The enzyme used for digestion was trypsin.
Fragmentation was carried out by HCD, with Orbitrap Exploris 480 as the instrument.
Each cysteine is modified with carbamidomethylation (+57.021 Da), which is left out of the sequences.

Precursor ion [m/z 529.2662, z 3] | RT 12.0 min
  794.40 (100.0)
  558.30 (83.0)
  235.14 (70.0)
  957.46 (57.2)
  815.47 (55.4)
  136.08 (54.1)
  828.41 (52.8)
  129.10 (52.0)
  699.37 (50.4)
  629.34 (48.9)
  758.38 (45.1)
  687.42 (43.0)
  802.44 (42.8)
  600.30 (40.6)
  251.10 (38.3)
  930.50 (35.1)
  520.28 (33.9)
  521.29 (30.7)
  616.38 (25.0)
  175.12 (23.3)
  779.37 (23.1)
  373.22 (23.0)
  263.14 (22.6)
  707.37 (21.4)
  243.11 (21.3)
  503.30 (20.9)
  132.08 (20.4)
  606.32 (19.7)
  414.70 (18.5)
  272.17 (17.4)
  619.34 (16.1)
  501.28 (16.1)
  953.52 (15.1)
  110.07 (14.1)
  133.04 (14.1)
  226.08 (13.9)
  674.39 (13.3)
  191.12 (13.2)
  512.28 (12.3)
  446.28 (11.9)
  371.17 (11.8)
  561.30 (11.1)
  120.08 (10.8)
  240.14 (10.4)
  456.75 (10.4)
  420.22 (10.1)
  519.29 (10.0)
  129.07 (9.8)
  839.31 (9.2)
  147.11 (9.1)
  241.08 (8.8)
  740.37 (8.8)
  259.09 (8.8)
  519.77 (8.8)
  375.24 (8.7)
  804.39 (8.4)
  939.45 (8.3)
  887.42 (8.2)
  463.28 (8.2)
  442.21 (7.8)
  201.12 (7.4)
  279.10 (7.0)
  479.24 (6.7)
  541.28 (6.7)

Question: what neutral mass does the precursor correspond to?
Computed: 1584.777 Da. Method: (m/z − 1.00728) × 3.

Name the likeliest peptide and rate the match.
KGPTTDVEEAGQTPR, high, 99%

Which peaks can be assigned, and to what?
175.12 y1; 272.17 y2; 373.22 y3; 501.28 y4; 558.30 y5; 629.34 y6; 758.38 y7; 887.42 y8; 600.30 b6; 699.37 b7; 828.41 b8; 957.46 b9; 541.28 y5-NH3; 740.37 y7-H2O; 939.45 b9-H2O
Further peaks fit a co-eluting peptide: NQQAIQTVR/2 at m/z 529.29, with 243.11 b2; 371.17 b3; 375.24 y3; 442.21 b4; 503.30 y4; 616.38 y5; 687.42 y6; 815.47 y7